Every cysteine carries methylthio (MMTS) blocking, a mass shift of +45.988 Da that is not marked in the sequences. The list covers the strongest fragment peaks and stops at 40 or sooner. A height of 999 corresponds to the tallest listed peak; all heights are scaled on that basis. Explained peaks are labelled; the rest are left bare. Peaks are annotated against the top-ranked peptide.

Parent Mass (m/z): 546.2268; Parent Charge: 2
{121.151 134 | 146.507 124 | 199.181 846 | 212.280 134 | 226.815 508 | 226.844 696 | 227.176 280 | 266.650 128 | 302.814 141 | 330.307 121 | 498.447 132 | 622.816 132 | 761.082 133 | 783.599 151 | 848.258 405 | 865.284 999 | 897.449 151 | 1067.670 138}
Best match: unknown

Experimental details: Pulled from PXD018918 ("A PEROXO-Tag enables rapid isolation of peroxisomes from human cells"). The sample derives from Homo sapiens. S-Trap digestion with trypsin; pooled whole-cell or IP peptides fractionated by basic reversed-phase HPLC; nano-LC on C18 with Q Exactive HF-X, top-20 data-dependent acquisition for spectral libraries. Recorded for this sample: strain: HEK293T; material: whole-cell lysate; extract: none (whole-cell digest); pool: Control-PEROXO and HA-PEROXO cells combined, high pH fractionated. The sample was digested using trypsin. MS/MS acquired on Q Exactive HF-X.